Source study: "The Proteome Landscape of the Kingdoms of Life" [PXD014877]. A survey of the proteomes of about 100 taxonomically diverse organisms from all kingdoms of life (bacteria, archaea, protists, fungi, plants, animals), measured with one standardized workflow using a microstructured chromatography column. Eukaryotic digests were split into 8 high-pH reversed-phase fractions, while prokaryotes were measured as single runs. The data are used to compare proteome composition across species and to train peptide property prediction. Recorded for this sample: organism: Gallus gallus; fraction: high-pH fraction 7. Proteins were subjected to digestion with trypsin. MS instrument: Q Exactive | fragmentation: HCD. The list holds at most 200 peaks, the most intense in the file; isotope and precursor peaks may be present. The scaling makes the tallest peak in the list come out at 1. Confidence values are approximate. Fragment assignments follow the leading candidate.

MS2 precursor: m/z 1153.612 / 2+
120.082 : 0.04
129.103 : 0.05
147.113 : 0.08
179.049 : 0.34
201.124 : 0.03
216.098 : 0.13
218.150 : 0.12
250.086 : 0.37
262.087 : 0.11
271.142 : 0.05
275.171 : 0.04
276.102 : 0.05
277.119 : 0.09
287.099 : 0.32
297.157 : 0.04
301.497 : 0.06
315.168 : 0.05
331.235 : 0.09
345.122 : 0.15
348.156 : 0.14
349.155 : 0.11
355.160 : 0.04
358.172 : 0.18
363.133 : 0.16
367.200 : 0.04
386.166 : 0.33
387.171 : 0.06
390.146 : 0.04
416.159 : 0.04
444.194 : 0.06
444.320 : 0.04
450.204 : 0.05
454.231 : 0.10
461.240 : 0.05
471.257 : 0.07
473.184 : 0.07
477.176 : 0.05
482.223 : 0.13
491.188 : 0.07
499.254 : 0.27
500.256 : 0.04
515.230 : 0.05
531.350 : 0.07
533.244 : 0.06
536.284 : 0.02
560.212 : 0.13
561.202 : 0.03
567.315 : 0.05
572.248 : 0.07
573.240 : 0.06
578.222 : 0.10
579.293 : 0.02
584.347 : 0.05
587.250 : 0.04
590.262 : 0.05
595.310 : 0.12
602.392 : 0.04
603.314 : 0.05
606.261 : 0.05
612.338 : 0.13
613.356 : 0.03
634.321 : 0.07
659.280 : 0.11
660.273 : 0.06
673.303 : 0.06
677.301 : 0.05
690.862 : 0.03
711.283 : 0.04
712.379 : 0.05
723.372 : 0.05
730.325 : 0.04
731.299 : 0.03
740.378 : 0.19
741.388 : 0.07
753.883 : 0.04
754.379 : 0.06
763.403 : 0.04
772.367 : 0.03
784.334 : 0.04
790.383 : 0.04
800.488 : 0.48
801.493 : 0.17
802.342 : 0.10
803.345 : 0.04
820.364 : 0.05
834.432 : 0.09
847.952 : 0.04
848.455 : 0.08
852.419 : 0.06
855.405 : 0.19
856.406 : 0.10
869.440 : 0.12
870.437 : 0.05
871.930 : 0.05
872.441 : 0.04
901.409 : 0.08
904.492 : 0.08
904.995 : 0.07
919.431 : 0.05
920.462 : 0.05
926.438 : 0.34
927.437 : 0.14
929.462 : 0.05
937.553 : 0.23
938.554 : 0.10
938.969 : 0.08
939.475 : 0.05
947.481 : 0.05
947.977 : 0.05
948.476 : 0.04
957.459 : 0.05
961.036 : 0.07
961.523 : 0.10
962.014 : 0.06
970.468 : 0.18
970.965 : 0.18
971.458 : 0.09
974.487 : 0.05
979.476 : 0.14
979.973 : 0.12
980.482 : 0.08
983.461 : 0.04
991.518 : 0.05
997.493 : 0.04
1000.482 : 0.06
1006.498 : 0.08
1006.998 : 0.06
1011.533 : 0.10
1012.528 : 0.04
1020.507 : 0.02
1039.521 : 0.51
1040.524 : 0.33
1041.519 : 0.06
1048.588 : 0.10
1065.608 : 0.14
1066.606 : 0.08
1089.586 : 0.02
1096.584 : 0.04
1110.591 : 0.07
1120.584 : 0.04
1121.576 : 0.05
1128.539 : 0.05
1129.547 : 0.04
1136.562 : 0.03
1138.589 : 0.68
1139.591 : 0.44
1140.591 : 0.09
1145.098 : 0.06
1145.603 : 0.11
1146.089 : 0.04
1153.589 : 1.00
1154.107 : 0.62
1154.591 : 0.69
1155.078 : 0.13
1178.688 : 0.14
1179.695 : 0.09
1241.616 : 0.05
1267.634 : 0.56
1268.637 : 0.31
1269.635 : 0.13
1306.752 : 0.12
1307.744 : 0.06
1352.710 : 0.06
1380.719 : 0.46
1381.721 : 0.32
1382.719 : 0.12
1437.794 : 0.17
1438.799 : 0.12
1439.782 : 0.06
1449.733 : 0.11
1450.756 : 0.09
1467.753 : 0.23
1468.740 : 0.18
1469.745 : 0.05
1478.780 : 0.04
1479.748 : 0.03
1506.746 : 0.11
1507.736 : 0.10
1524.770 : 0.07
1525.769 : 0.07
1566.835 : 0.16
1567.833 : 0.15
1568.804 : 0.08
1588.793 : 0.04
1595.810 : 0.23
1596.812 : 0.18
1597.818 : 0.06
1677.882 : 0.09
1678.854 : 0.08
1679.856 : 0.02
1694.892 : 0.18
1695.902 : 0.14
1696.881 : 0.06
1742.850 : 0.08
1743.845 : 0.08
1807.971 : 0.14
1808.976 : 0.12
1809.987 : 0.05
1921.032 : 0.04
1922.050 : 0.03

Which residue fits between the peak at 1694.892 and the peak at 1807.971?
Delta = 113.079; match: leucine or isoleucine (L/I) (residue mass 113.084).

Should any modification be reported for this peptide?
None to report.

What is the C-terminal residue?
Lysine, written K.

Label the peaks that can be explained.
147.113 y1 +K
218.150 y2 +A
331.235 y3 +I
444.320 y4 +L
531.350 y5 +S
602.392 y6 +A
800.488 y8 +PT
937.553 y9 +H
1065.608 y10 +Q
1178.688 y11 +I
1306.752 y12 +Q
1437.794 y13 +M
1566.835 y14 +E
1694.892 y15 +Q
847.952 y15++
1807.971 y16 +L
904.492 y16++
961.036 y17++ +L
287.099 b3 +DGN
386.166 b4 +V
499.254 b5 +L
612.338 b6 +L
869.440 b8 +QE
1000.482 b9 +M
1128.539 b10 +Q
1241.616 b11 +I
1506.746 b13 +QH
753.883 b13++
129.103 y1-H2O
201.124 y2-NH3
1048.588 y10-NH3
1677.882 y15-NH3
482.223 b5-NH3
595.310 b6-NH3
723.372 b7-NH3
852.419 b8-NH3
983.461 b9-NH3
358.172 a4
471.257 a5
1145.098 precursor-NH3++
271.142 internal-GNV
387.171 b4 isotope
500.256 b5 isotope
754.379 b13++ isotope
801.493 y8 isotope
848.455 y15++ isotope
870.437 b8 isotope
904.995 y16++ isotope
938.554 y9 isotope
1066.606 y10 isotope
1129.547 b10 isotope
1145.603 precursor-NH3++ isotope
1179.695 y11 isotope
1307.744 y12 isotope
1438.799 y13 isotope
1567.833 y14 isotope
1695.902 y15 isotope
1808.976 y16 isotope
1809.987 y16 2nd isotope

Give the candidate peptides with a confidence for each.
DGNVLLQEMQIQHPTASLIAK [high]

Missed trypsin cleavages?
The peptide contains none.